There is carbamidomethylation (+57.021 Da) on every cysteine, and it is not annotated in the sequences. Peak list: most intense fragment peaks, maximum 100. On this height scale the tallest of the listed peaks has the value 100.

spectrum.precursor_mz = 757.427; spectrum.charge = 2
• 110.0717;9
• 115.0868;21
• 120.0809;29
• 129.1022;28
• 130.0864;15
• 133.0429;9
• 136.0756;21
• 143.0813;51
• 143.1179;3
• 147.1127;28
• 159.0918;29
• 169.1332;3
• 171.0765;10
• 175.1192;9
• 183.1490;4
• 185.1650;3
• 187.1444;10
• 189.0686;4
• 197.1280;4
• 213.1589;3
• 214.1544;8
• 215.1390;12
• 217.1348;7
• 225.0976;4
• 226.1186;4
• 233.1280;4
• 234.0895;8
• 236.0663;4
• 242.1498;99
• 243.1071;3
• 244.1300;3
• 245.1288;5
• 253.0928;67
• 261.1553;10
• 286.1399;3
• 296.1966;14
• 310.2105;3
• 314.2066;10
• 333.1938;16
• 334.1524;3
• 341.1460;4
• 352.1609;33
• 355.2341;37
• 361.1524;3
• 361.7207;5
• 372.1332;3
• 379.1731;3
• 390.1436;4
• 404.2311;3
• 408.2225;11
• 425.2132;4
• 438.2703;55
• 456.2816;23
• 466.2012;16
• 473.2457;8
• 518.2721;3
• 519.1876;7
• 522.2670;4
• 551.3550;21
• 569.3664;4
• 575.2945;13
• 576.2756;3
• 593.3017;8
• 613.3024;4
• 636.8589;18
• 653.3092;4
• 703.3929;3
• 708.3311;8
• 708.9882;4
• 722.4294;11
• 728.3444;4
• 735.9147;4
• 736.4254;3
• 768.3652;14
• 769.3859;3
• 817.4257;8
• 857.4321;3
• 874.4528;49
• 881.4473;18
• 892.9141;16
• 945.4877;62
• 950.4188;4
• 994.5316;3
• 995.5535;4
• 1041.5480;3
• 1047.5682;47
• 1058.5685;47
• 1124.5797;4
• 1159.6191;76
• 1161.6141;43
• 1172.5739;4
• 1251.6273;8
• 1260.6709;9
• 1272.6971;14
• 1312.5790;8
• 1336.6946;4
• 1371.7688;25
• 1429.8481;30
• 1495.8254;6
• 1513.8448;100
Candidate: (carb)-VVLTLAGNKGNAWK
Estimated probability: 0.90
Other candidates: none
Modifications: carbamylation on the N-terminus
Molecular formula: C68H112N20O19
Theoretical neutral mass: 1512.8413 Da
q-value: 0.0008
Source protein: MAM domain-containing protein (NEMVEDRAFT_v1g207188, A7S5N4)
Location: 185-198
Taxon: Nematostella vectensis
Peak annotations: 115.09 [a1]; 129.10 [y1-H2O]; 130.09 [y1-NH3]; 143.08 [b1]; 147.11 [y1]; 159.09 [W immonium]; 185.17 [internal VL-CO]; 187.14 [internal LT-CO]; 197.13 [internal LT-H2O]; 213.16 [internal VL]; 214.15 [a2]; 215.14 [internal LT]; 242.15 [b2]; 243.11 [internal AGN]; 296.20 [internal VLT-H2O]; 314.21 [internal VLT]; 333.19 [y2]; 355.23 [b3]; 404.23 [y3]; 438.27 [b4-H2O]; 456.28 [b4]; 473.25 [y9²⁺]; 518.27 [y4]; 551.36 [b5-H2O]; 569.37 [b5]; 575.29 [y5]; 636.86 [y12²⁺]; 703.39 [y6]; 817.43 [y7]; 857.43 [y8-NH3]; 874.45 [y8]; 945.49 [y9]; 1041.55 [y10-NH3]; 1058.57 [y10]; 1159.62 [y11]; 1272.70 [y12]; 1371.77 [y13]; 1513.84 [parent]

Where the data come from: This one is from Nematostella vectensis. Digestion of the proteins employed trypsin. The mass spectrometer was Q Exactive. Processing: isotope clusters collapsed and converted to charge 1; other peaks left as measured.